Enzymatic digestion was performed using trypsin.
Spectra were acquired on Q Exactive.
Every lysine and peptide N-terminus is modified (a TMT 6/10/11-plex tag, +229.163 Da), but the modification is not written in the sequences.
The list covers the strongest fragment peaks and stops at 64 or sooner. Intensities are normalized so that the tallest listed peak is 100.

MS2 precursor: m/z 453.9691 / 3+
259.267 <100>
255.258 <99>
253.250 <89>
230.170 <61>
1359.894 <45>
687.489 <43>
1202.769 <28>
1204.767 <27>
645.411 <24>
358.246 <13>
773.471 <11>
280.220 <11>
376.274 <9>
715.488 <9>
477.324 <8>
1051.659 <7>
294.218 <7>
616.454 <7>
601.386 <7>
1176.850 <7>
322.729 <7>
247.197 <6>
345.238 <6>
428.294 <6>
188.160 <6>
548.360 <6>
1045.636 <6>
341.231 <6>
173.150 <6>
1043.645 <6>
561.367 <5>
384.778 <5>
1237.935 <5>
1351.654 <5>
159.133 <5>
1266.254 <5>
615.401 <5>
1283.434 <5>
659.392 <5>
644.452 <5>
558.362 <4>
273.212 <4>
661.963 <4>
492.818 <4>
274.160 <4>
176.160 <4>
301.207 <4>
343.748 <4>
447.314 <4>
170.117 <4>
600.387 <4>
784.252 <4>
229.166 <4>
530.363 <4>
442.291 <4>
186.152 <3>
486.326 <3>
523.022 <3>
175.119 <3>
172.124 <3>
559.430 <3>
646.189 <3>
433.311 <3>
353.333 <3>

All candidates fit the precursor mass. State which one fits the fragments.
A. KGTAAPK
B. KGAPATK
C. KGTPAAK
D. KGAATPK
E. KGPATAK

(B)
Matched fragment ions of the b and y series: 7 for A, 12 for B, 8 for C, 9 for D and 8 for E.

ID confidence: 99%
Assignments: 230.17 is whole tag | 294.22 is b1(2+) | 322.73 is b2(2+) | 358.25 is b3(2+) | 376.27 is y1 | 442.29 is b5(2+) | 477.32 is y2 | 492.82 is b6(2+) | 548.36 is y3 | 559.43 is a1 | 616.45 is a2 | 644.45 is b2 | 645.41 is y4 | 687.49 is a3 | 715.49 is b3 | 773.47 is y6 | 1359.89 is prec